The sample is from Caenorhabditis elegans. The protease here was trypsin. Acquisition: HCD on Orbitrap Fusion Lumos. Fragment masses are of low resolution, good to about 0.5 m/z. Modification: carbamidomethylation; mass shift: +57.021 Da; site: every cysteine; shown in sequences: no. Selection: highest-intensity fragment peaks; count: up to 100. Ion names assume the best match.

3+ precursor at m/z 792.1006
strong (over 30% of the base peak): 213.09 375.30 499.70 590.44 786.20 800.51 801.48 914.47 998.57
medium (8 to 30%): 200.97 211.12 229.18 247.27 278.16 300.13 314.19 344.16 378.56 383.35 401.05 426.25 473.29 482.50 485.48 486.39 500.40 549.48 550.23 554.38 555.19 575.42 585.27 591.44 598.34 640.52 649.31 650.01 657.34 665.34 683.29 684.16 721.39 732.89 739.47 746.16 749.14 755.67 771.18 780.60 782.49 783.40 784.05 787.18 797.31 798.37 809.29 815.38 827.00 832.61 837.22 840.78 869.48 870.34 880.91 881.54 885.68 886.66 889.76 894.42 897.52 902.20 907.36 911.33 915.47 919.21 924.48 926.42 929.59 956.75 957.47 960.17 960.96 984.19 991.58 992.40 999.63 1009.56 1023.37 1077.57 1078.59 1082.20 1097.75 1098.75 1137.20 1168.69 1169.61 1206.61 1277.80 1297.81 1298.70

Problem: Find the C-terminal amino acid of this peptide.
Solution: That is valine (V).

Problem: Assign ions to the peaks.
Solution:
213.09 b2
247.27 y2
314.19 b3
375.30 y3
499.70 b9^2
500.40 b5
549.48 b10^2
590.44 y5
591.44 y5 isotope
649.31 b12^2
739.47 b7-17
782.49 y7-18
786.20 precursor-18^3
800.51 y7
801.48 y7 isotope
869.48 b8
870.34 b8 isotope
914.47 y8
915.47 y8 isotope
998.57 b9
999.63 b9 isotope
1077.57 y9
1078.59 y9 isotope
1097.75 b10
1098.75 b10 isotope
1168.69 b11
1206.61 y10
1297.81 b12
1298.70 b12 isotope

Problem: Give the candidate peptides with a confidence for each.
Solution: IVTSVKQIEVAEYNPLSQKEV, secure, 99%

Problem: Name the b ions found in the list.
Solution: b2, b3, b5, b8, b9, b10, b11 and b12.

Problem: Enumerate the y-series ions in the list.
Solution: y2, y3, y5, y7, y8, y9 and y10.

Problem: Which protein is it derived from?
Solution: Ammonium transporter AmtB-like domain-containing protein (rhr-1, Q22947), residues 443 to 463 (not unique: other genes encoding it, 1).